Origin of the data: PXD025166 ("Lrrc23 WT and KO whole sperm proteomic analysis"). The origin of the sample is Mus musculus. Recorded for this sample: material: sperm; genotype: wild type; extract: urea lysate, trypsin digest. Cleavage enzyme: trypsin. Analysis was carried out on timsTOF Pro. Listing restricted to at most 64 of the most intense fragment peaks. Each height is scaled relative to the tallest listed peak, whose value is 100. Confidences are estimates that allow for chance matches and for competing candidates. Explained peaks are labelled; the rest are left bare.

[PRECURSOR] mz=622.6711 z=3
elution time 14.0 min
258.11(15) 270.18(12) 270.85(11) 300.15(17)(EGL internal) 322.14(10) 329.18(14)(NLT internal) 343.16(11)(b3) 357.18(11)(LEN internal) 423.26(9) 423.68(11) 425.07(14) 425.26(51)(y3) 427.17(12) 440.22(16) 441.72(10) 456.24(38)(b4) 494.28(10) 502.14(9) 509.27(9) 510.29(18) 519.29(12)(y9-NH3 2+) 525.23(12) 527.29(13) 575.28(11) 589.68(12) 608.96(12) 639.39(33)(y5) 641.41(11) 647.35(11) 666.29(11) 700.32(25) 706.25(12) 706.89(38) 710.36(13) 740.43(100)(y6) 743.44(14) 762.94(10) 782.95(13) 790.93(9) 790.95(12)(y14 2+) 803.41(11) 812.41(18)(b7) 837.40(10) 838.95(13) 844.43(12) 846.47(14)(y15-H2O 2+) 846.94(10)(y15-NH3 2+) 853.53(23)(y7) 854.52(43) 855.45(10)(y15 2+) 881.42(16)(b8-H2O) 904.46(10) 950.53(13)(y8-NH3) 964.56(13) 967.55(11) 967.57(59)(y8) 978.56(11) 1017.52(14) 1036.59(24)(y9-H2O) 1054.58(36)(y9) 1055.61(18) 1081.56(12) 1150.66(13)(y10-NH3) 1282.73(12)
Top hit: (+57.02)-VEGLENLSNLTTLHLR (highly likely, 90%)
Modifications: carbamidomethylation on the N-terminus
Intensity explained: 48%
Bonds covered: 10 of 15
Source protein: Leucine-rich repeat-containing protein 23 (Lrrc23, O35125)
Protein positions: 212-227
Residues the ladder does not order: E5-L7, T12-L13, H14-R16